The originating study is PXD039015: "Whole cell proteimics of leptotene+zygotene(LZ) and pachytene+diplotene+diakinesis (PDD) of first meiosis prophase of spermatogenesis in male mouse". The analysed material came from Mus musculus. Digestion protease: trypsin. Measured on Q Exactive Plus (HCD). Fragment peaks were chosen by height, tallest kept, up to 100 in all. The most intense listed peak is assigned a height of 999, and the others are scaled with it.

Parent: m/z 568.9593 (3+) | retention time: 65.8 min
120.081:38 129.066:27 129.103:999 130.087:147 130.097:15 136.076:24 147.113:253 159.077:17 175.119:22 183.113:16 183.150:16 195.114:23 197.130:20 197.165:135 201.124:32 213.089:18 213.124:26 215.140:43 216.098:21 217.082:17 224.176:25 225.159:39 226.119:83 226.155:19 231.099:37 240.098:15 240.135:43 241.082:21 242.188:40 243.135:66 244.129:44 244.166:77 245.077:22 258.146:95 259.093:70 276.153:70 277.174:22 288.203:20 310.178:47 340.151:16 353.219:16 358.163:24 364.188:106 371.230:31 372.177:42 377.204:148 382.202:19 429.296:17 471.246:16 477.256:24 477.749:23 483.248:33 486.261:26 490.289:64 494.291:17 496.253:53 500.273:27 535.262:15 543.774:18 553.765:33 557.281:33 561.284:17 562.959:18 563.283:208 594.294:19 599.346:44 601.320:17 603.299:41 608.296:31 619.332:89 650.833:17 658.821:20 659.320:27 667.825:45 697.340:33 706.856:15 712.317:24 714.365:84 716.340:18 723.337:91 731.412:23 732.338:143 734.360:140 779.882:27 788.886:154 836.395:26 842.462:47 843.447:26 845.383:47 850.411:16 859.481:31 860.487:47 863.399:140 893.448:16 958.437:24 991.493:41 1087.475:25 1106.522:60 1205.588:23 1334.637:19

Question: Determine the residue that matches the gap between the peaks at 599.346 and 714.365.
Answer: A gap of 115.019 fits aspartate (D), residue mass 115.027.

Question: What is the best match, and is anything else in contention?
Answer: KIEEVDKEDEITEK
ID confidence: 99%
Other candidates: none close

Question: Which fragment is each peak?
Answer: 147.11 y_1, 276.15 y_2, 377.20 y_3, 490.29 y_4, 619.33 y_5, 734.36 y_6, 863.40 y_7, 991.49 y_8, 496.25 y_8²⁺, 1106.52 y_9, 553.77 y_9²⁺, 1205.59 y_10, 603.30 y_10²⁺, 1334.64 y_11, 667.83 y_11²⁺, 732.34 y_12²⁺, 788.89 y_13²⁺, 242.19 b_2, 371.23 b_3, 500.27 b_4, 599.35 b_5, 714.37 b_6, 842.46 b_7, 486.26 b_8²⁺, 543.77 b_9²⁺, 608.30 b_10²⁺, 779.88 b_13²⁺, 129.10 y_1-H2O, 130.09 y_1-NH3, 258.15 y_2-H2O, 601.32 y_5-H2O, 716.34 y_6-H2O, 845.38 y_7-H2O, 594.29 y_10-H2O²⁺, 658.82 y_11-H2O²⁺, 723.34 y_12-H2O²⁺, 224.18 b_2-H2O, 225.16 b_2-NH3, 353.22 b_3-H2O, 483.25 b_4-NH3, 697.34 b_6-NH3, 477.26 b_8-H2O²⁺, 477.75 b_8-NH3²⁺, 535.26 b_9-NH3²⁺, 706.86 b_12-NH3²⁺, 562.96 precursor-H2O³⁺, 563.28 precursor-NH3³⁺, 197.13 int IT-H2O, 213.09 int TE-H2O, 215.14 int IT, 217.08 int ED-CO, 231.10 int TE, 241.08 int EE-H2O, 243.14 int IE, 244.13 int DK, 245.08 int ED, 259.09 int EE, 340.15 int EEV-H2O, 358.16 int EEV, 372.18 int IEE, 471.25 int IEEV, 659.32 y_11-H2O²⁺ isotope

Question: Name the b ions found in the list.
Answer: b2, b3, b4, b5, b6, b7, b8, b9, b10 and b13.